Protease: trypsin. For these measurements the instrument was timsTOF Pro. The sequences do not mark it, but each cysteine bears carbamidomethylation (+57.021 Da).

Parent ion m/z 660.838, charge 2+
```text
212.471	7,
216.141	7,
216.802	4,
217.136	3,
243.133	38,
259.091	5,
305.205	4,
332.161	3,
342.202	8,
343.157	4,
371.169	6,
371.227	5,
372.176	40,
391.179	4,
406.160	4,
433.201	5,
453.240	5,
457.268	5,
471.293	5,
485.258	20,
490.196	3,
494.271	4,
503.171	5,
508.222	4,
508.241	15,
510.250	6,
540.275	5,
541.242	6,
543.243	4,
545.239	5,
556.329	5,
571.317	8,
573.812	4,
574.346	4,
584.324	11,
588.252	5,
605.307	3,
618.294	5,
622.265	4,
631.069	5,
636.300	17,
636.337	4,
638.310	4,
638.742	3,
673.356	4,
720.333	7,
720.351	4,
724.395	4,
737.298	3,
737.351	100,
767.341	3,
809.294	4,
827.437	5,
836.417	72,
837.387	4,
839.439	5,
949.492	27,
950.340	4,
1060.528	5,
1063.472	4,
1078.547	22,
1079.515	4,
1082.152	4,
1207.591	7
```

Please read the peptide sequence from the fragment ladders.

With m/z 660.838 and charge 2+, the precursor has a neutral mass of 1319.661 Da.

The y-ion series, read from the C-terminus, with a start of 19.018 (water plus a proton):
y 508.241: +489.223 = a gap of unknown composition
y 636.300: +128.059 = Q
y 737.351: +101.051 = T
y 836.417: +99.066 = V
y 949.492: +113.075 = L/I
y 1078.547: +129.055 = E
y 1207.591: +129.044 = E
From the final y ion to the full peptide (MH+): 113.08 = L/I

The b ladder begins at 1.007 (a proton) and is read from the N-terminus:
b2 243.133: +242.126 = a gap that fits E + L/I, or K + N (order open)
b3 372.176: +129.043 = E
b4 485.258: +113.082 = L/I
b5 584.324: +99.066 = V

Result: LEELVTQ{489.223}, incomplete where a mass is shown. L = Leu or Ile.

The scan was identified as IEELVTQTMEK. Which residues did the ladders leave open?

The gap of 489.223 is TMEK, calculated 489.226.
Whole peptide: calculated 1319.664 Da, measured 1319.661.

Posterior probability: 99%
Assignments: 243.13: b2, 259.09: int EE, 342.20: int ELV, 372.18: b3, 485.26: b4, 490.20: int QTME, 508.24: y4, 556.33: a5, 584.32: b5, 618.29: y5-H2O, 636.30: y5, 720.33: y6-NH3, 737.35: y6, 836.42: y7, 949.49: y8, 1060.53: y9-H2O, 1078.55: y9, 1207.59: y10